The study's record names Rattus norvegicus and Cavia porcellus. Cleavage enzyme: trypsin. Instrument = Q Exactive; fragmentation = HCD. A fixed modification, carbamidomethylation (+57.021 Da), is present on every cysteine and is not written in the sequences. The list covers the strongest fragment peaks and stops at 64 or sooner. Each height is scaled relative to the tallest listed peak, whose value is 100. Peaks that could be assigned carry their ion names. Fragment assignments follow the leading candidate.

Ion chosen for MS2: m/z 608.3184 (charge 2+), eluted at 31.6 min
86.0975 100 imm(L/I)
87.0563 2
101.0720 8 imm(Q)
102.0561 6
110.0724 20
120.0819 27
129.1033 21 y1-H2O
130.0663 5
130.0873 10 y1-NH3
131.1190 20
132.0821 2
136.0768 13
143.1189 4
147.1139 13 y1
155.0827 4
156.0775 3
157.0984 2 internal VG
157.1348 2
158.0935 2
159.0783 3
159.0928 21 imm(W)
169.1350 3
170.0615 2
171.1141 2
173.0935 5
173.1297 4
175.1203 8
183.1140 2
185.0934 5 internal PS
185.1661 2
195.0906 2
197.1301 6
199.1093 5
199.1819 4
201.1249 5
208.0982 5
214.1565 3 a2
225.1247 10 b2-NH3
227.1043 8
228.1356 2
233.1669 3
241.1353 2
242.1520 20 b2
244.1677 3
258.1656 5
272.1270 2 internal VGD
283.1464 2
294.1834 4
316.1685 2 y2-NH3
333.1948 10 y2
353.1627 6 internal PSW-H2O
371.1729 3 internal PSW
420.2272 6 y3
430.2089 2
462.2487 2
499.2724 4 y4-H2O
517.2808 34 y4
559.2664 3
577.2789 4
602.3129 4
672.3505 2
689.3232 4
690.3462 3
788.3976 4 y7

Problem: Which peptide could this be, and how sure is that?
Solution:
  IQWVGDPSWK, probability 99%